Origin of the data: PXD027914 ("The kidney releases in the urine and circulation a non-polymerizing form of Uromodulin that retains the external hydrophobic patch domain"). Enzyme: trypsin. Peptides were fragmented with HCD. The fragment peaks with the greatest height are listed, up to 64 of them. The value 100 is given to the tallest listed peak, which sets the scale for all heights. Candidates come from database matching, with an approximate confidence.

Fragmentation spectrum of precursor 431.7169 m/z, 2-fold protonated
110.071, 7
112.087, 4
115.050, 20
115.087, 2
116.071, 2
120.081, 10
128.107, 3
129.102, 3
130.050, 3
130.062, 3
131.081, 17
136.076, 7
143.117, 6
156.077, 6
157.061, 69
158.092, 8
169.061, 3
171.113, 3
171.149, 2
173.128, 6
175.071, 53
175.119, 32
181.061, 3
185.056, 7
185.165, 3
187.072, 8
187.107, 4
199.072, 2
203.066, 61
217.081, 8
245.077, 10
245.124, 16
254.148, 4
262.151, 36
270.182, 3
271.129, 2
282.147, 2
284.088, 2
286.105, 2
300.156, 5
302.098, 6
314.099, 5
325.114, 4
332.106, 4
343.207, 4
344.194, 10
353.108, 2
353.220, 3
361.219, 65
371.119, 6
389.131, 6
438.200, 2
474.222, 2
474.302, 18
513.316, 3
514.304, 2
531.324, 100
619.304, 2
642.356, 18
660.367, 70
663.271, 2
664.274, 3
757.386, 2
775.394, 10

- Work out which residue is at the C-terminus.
  Residue: arginine (R).

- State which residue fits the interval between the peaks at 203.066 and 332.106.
  The spacing of 129.040 matches glutamate (E), whose residue mass is 129.043.

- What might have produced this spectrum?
  SDEGIVSR (confidence 99%)

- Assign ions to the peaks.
  R-NH3 immonium at 112.087, internal GI-CO at 143.117, y1-NH3 at 158.092, internal EG-H2O at 169.061, internal GI at 171.113, a2 at 175.071, y1 at 175.119, b2-H2O at 185.056, internal EG at 187.072, internal VS at 187.107, b2 at 203.066, internal DE-CO at 217.081, internal DE at 245.077, y2-NH3 at 245.124, y2 at 262.151, internal GIV at 270.182, internal EGI-H2O at 282.147, internal DEG-H2O at 284.088, internal EGI at 300.156, internal DEG at 302.098, b3-H2O at 314.099, b3 at 332.106, y3-H2O at 343.207, y3-NH3 at 344.194, y3 at 361.219, b4-H2O at 371.119, b4 at 389.131, y4 at 474.302, y5-H2O at 513.316, y5 at 531.324, y6-H2O at 642.356, y6 at 660.367, y7-H2O at 757.386, y7 at 775.394

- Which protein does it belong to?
  Uromodulin (UMOD, P07911), residues 238 to 245.